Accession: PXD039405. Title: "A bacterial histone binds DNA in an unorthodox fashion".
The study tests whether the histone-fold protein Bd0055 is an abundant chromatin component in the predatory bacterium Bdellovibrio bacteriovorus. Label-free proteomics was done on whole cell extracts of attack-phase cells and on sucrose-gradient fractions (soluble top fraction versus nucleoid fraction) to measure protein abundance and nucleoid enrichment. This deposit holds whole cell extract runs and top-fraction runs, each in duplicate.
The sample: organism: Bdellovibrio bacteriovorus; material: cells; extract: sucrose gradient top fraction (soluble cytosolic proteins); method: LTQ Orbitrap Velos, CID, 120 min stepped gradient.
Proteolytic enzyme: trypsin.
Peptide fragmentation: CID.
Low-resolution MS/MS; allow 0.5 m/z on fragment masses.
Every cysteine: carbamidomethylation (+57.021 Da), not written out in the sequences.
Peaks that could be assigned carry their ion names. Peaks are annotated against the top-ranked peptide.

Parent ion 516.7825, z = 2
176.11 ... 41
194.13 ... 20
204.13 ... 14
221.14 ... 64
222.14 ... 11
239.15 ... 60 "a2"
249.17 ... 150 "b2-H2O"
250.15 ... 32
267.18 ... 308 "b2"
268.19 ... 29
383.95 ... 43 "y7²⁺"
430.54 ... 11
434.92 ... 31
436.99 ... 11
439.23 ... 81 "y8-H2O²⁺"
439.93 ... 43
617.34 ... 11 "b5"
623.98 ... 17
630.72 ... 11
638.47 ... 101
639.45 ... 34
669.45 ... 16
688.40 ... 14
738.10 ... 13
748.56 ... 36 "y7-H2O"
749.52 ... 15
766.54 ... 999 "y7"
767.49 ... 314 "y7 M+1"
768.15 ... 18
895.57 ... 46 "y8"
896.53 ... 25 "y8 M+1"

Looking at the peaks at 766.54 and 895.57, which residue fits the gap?
The interval measures 129.03 and matches glutamate (E), residue mass 129.04.

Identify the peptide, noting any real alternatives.
HEPPRPATK
Conf.: very high
Alternative assignments: nothing close

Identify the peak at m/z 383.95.
Assignment for m/z 383.95: y7²⁺, i.e. the last 7 residues (PPRPATK), charge 2+.

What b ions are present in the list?
b2 and b5.

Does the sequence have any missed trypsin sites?
Missed cleavages: none.